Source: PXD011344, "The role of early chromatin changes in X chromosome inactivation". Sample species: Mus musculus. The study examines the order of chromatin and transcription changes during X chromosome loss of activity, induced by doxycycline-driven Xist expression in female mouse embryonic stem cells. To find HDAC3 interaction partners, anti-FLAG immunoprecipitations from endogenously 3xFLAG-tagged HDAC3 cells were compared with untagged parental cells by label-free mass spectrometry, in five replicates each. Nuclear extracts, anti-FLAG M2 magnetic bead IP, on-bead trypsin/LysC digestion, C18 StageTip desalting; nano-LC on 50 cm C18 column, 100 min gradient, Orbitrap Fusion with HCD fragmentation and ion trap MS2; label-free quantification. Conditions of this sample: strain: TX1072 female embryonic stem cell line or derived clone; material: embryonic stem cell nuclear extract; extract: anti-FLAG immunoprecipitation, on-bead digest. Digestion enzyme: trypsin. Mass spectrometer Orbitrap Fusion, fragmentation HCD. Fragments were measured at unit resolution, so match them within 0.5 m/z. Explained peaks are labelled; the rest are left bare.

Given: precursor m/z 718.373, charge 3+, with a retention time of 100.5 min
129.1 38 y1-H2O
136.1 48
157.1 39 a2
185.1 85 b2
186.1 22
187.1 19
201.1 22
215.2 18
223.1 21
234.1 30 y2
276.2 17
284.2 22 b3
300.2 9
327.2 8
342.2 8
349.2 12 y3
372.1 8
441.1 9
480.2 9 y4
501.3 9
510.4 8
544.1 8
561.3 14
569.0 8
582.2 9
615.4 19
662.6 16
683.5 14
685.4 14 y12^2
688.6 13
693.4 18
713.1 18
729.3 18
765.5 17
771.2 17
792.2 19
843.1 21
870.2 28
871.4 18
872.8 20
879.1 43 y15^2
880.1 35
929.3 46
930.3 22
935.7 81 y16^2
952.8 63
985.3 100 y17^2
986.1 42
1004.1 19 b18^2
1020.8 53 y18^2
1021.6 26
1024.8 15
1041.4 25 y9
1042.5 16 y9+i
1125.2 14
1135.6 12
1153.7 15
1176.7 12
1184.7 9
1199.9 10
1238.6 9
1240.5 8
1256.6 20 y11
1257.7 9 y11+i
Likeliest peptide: IAVLEEELSKATELFMDSK 0.99
Modified residues: none; Monoisotopic mass: 2152.0973 Da; Matched intensity: 42%; Precursor neutral mass: 2152.097 Da